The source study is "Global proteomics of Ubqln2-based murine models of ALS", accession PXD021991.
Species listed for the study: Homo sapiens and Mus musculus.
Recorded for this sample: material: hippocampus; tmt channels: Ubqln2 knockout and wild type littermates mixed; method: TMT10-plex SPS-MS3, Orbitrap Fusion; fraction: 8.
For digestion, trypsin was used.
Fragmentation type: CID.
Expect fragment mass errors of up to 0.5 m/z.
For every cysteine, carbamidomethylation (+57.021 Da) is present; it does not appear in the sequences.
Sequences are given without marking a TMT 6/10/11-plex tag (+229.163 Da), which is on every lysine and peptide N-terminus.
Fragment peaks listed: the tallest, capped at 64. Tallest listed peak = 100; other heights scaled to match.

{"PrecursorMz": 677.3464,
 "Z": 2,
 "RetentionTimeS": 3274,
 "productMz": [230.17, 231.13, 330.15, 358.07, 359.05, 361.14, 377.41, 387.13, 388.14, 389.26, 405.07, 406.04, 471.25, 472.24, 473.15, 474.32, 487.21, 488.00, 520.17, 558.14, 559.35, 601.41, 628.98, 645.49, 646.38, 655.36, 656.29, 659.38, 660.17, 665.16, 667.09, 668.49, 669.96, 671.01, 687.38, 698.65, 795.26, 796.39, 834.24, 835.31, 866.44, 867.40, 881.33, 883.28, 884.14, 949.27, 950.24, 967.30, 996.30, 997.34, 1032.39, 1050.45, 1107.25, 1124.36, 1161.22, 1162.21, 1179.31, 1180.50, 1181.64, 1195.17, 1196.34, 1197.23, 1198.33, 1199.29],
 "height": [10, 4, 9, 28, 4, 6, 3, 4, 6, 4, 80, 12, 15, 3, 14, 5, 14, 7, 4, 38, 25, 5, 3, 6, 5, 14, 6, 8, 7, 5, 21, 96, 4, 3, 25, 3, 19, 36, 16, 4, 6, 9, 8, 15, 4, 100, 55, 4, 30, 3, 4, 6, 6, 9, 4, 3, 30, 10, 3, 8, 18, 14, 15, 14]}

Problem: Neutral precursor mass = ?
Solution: Neutral mass = 2 × (m/z − 1.00728) = 1352.678 Da.

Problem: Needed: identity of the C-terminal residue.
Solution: R = arginine.

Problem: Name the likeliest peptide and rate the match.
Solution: QLSEFDTER
Certainty: 0.99

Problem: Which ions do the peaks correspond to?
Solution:
949.27 b6
668.49 prec-H2O 2+
405.07 y3
950.24 b6 13C
558.14 b3
796.39 y6
996.30 y8
1179.31 b8
358.07 b1
687.38 b4
667.09 y5
834.24 b5
471.25 b2
883.28 y7
406.04 y3 13C
1180.50 b8 13C
330.15 a1
1050.45 b7
388.14 y3-NH3
387.13 y3-H2O
359.05 b1 13C
520.17 y4
884.14 y7 13C
835.31 b5 13C
1032.39 b7-H2O
997.34 y8 13C
472.24 b2 13C

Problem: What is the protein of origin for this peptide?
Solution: Cortactin-binding protein 2 (CTTNBP2, Q8WZ74, Homo sapiens), residues 230 to 238 (shared; other genes: 1).

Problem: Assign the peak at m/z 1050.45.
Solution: The peak at m/z 1050.45 belongs to b7, i.e. the first 7 residues (QLSEFDT), charge 1+.

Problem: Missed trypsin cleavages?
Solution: No missed sites.

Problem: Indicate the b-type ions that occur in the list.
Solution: b1, b2, b3, b4, b5, b6, b7 and b8.